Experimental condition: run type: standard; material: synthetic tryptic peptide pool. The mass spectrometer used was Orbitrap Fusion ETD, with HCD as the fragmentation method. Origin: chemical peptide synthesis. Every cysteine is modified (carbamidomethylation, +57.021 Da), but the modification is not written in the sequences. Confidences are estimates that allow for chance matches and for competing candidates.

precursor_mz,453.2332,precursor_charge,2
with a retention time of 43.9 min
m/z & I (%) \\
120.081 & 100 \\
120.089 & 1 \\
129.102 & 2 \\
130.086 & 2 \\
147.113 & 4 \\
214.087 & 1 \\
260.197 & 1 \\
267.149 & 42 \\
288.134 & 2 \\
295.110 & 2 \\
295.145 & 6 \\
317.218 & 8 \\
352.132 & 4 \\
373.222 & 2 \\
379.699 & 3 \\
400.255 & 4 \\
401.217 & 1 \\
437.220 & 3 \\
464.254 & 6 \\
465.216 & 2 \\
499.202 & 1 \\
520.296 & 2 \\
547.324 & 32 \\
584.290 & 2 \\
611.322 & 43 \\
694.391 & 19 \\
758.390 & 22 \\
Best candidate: FFFM[Oxidation]GLK
Confidence: 99%
Elemental formula: C46H64N8O9S
Error: +0.2 ppm
Share of listed intensity explained: 96%
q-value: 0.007
Precursor neutral mass: 904.452 Da
Order not fixed by the main ion series: none
Assigned peaks:
120.081: immonium F
129.102: y_1-H2O
130.086: y_1-NH3
147.113: y_1
260.197: y_2
267.149: a_2
295.110: internal-FM[Oxidation]
295.145: b_2
317.218: y_3
352.132: internal-FM[Oxidation]G
379.699: y_6^2
400.255: y_4-CH4SO
464.254: y_4
465.216: internal-FM[Oxidation]GL
499.202: internal-FFM[Oxidation]G
547.324: y_5-CH4SO
611.322: y_5
694.391: y_6-CH4SO
758.390: y_6